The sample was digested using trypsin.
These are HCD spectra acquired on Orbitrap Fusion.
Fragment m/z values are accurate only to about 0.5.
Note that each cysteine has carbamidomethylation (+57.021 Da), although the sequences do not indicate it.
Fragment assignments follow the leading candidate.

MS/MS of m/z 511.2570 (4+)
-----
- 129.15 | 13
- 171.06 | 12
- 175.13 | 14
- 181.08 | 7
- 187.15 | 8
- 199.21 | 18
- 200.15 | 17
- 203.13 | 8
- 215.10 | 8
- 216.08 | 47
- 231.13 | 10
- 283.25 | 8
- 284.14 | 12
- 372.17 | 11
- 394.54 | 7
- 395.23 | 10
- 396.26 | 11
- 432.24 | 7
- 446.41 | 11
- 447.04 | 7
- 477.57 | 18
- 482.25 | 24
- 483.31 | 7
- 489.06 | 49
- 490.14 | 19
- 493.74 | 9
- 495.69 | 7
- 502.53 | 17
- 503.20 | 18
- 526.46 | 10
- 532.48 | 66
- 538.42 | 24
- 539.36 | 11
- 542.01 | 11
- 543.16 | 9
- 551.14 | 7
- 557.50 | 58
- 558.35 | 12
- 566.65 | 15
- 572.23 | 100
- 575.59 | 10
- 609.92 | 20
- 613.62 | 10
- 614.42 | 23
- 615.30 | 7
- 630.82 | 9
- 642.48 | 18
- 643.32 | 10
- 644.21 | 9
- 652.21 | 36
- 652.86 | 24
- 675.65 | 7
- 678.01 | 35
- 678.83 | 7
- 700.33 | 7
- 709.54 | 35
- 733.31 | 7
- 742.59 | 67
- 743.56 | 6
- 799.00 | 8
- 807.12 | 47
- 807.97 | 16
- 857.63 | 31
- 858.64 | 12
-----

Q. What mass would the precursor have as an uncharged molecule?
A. The value is 2040.999 Da, the product of (m/z − 1.00728) and 4.

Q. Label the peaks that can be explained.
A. 175.13 y1; 283.25 y4++; 396.26 y6++; 489.06 y8++; 557.50 y9++; 372.17 y9+++; 678.01 y11++; 742.59 y12++; 807.12 y13++; 538.42 y13+++; 857.63 y14++; 572.23 y14+++; 609.92 y15+++; 216.08 b2

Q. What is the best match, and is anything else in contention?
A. TNITEEQLHNAPEFSRR
Reliability: very high

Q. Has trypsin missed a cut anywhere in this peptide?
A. 1, C-terminal to R16.

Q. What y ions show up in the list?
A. y1, y4, y6, y8, y9, y11, y12, y13, y14 and y15.

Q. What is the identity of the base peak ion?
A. Peak at m/z 572.23, assigned y14+++: the last 14 residues (TEEQLHNAPEFSRR), charge 3+.